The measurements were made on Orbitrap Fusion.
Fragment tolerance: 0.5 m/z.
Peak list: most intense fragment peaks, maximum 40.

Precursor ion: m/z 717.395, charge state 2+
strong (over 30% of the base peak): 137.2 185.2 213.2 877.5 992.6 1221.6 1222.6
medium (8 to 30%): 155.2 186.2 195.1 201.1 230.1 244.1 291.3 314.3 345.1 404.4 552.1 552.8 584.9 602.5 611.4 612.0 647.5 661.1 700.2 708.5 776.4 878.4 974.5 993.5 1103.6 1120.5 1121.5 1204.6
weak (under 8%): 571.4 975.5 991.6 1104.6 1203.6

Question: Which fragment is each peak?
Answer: 155.2 = y1 +K[+8.0142], 291.3 = y2 +K[+8.0142], 404.4 = y3 +L, 647.5 = y5 +NE, 776.4 = y6 +E, 877.5 = y7 +T, 992.6 = y8 +D, 1120.5 = y9 +Q, 1221.6 = y10 +T, 611.4 = y10²⁺, 661.1 = y11²⁺ +V, 213.2 = b2 +LV, 314.3 = b3 +T, 137.2 = y1-H2O, 974.5 = y8-H2O, 1103.6 = y9-NH3, 1203.6 = y10-H2O, 1204.6 = y10-NH3, 602.5 = y10-H2O²⁺, 195.1 = b2-H2O, 185.2 = a2, 708.5 = prec-H2O²⁺, 878.4 = y7 M+1, 993.5 = y8 M+1, 1104.6 = y9-NH3 M+1, 1121.5 = y9 M+1, 1222.6 = y10 M+1

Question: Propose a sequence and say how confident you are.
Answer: LVTQDTENELK[+8.0142]K[+8.0142], 0.99

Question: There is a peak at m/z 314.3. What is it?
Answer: m/z 314.3 is identified as b3, representing the first 3 residues (LVT), charge 1+.

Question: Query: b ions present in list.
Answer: b2 and b3.

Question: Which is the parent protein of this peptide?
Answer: Signal transducer and activator of transcription 5A (STAT5A, P42229), residues 153 to 164 (not unique: other genes encoding it, 1).